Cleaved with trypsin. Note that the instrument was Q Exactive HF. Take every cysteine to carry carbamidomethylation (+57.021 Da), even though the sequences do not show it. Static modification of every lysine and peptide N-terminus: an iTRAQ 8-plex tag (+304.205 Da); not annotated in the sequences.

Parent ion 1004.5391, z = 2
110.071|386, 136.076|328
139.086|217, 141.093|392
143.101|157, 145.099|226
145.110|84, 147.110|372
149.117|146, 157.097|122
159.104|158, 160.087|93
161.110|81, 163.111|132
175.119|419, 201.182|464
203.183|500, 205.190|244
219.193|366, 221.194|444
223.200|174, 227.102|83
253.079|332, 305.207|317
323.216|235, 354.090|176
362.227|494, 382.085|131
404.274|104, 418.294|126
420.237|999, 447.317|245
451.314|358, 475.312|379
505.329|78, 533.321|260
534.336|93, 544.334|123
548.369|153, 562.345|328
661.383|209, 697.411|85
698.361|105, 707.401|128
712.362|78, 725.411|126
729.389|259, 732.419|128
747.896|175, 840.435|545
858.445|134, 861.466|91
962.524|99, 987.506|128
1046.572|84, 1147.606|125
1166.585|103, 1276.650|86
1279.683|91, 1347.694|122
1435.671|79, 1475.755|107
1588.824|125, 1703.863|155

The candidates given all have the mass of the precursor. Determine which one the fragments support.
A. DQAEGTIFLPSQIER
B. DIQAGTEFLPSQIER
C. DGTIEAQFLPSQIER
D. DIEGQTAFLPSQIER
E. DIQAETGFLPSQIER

Answer: E
b and y ion matches: 6 for A, 12 for B, 6 for C, 8 for D and 16 for E.

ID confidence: almost certain, 99%
Annotated peaks: 175.119 y1, 729.389 y6, 1046.572 y9, 1147.606 y10, 1276.650 y11, 1347.694 y12, 1475.755 y13, 1588.824 y14, 420.237 b1, 533.321 b2, 661.383 b3, 732.419 b4, 861.466 b5, 962.524 b6, 1166.585 b8, 1279.683 b9, 712.362 y6-NH3, 505.329 a2